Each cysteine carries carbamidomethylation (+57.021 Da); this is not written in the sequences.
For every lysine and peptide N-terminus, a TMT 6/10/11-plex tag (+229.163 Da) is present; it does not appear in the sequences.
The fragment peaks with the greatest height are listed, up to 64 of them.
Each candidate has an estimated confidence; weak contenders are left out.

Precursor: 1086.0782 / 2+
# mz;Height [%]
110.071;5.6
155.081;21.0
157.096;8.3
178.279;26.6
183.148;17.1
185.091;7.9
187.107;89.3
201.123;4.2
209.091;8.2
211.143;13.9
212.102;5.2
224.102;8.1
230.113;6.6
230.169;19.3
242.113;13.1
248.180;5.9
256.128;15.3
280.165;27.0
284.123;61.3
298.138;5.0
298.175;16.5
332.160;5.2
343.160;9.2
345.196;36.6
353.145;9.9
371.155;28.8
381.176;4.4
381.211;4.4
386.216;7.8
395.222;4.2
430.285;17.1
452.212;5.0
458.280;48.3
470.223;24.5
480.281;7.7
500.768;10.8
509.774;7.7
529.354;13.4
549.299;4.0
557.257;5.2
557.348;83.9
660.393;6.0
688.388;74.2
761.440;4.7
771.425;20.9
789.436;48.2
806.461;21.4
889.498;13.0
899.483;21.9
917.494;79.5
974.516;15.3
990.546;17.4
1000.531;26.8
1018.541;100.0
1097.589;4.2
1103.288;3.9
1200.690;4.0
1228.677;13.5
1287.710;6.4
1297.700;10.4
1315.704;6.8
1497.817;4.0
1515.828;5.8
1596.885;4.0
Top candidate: DIVMTQTPLSLSVSPGEPA
Confidence in the match: very high
Mods: only the fixed ones; Precursor error: +1.1 ppm; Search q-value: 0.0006; Measured neutral mass: 2170.142 Da
Peak assignments: internal PG = 155.081; internal SP-28 = 157.096; internal PL-28 = 183.148; internal SP = 185.091; y2 = 187.107; internal LS = 201.123; internal PL = 211.143; internal TQ-18 = 212.102; internal SPG-18 = 224.102; internal TQ = 230.113; cleaved tag = 230.169; internal SPG = 242.113; internal PLS-18 = 280.165; internal PGE = 284.123; y3-18 = 298.138; internal PLS = 298.175; b1 = 345.196; internal SPGE = 371.155; internal PGEP = 381.176; a2 = 430.285; y5-18 = 452.212; b2 = 458.280; y5 = 470.223; a3 = 529.354; y6 = 557.257; b3 = 557.348; a4 = 660.393; b4 = 688.388; a5 = 761.440; b5-18 = 771.425; b5 = 789.436; a6 = 889.498; b6-18 = 899.483; b6 = 917.494; a7 = 990.546; b7-18 = 1000.531; b7 = 1018.541; b8-18 = 1097.589; a9 = 1200.690; b9 = 1228.677; a10 = 1287.710; b10-18 = 1297.700; b10 = 1315.704; b12-18 = 1497.817; b12 = 1515.828; b13-18 = 1596.885

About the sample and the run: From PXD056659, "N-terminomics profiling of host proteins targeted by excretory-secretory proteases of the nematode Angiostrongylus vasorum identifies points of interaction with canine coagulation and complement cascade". Species in the dataset: Canis lupus familiaris and Angiostrongylus vasorum. Recorded for this sample: material: serum; health: healthy; tmt channels: Angiostrongylus vasorum ESP-treated and PBS control, 5 dogs each; extract: post-polymer N-terminal peptides (TAILS). The sample was digested using trypsin. Which instrument and fragmentation? Orbitrap Fusion Lumos and HCD.